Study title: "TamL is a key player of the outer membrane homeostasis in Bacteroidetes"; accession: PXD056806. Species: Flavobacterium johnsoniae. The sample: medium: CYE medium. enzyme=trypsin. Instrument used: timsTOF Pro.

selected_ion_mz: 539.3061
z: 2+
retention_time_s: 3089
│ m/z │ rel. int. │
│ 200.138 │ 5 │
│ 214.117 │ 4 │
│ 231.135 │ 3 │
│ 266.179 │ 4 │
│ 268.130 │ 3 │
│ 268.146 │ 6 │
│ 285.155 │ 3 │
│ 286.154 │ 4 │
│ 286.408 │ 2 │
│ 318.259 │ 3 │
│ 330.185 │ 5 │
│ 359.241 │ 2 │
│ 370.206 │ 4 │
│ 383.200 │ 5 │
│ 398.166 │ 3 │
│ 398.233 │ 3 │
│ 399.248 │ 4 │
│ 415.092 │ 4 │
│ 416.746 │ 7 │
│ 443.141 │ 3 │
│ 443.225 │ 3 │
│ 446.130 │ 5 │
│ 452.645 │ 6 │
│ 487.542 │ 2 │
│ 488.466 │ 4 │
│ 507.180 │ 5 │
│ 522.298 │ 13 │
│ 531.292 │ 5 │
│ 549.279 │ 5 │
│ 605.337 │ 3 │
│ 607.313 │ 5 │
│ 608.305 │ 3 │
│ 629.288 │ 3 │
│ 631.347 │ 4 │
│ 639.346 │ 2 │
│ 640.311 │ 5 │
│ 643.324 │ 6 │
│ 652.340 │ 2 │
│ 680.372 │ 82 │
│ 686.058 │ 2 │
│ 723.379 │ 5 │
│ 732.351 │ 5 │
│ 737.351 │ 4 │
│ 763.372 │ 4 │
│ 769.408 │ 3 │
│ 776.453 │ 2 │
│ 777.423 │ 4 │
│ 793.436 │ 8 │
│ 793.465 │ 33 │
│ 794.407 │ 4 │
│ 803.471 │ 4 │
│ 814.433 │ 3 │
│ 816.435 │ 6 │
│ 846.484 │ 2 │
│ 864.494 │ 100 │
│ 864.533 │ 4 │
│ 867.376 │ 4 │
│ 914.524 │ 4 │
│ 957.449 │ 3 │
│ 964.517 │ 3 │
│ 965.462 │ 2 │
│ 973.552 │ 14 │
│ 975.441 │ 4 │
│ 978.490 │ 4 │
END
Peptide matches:
* NVAIGTYALR (confidence 0.99)
PTMs: none; Formula: C48H80N14O14; Monoisotopic mass: 1076.5978 Da; Error: -0.2 ppm; Cleavages seen: 5 of 9; Source protein: Trimeric autotransporter adhesin (Fjoh_2050, A5FI90); Position in protein: 204-213; Protein's organism: Flavobacterium johnsoniae; Measured neutral mass: 1076.598 Da; Residues the ladder does not order: N1-V2, G5-T6, A8-R10
Ion assignments:
| m/z | ion |
|---|---|
| 864.494 | y8 |
| 680.372 | y6 |
| 793.465 | y7 |
| 522.298 | y4 |
| 214.117 | b2 |
| 398.233 | b4 |
| 285.155 | b3 |
| 268.130 | b3-NH3 |
| 605.337 | y5-H2O |
| 359.241 | y3 |
| 846.484 | y8-H2O |